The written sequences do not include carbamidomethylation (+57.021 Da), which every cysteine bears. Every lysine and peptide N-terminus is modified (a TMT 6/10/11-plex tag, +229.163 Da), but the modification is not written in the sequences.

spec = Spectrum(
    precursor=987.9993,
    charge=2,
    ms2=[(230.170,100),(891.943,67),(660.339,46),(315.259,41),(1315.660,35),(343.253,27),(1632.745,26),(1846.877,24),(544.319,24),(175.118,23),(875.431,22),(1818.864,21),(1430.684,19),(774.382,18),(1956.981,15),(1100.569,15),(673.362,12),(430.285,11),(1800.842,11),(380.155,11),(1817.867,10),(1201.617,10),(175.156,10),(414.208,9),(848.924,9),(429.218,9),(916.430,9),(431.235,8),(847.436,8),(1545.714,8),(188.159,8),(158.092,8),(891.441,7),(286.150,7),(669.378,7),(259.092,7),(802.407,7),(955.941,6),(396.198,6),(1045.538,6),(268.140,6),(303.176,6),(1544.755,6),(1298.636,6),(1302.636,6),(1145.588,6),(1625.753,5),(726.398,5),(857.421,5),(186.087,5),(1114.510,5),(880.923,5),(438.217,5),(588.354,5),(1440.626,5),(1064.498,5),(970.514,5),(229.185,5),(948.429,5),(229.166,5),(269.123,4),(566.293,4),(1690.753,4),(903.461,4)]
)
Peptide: LSDDNTIGQEEIQQR (very high, 99%)
Modifications: only the fixed ones
Formula: C78[13C]4H136N23[15N]O32
Precursor mass error: -0.8 ppm
Backbone bonds with an ion: 13 of 14
Source protein: Spectrin alpha chain, non-erythrocytic 1 (Sptan1, P16546)
Protein's organism: Mus musculus
Peak labels: 158.092 (y_1-NH3), 175.118 (y_1), 186.087 (internal GQ), 230.170 (intact tag), 259.092 (internal EE), 286.150 (y_2-NH3), 303.176 (y_2), 315.259 (a_1), 343.253 (b_1), 414.208 (y_3-NH3), 430.285 (b_2), 431.235 (y_3), 544.319 (y_4), 660.339 (b_4), 673.362 (y_5), 774.382 (b_5), 802.407 (y_6), 847.436 (a_6), 857.421 (b_6-H2O), 875.431 (b_6), 1045.538 (b_8), 1100.569 (y_9), 1201.617 (y_10), 1298.636 (y_11-NH3), 1302.636 (b_10), 1315.660 (y_11), 1430.684 (y_12), 1544.755 (b_12), 1545.714 (y_13), 1632.745 (y_14)

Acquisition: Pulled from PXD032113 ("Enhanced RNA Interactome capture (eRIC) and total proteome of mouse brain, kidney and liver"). Sample: Mus musculus. Experimental condition: strain: C57BL/6J; genotype: wild type. For digestion, trypsin was used. Mass spectrometer used: Orbitrap Fusion Lumos.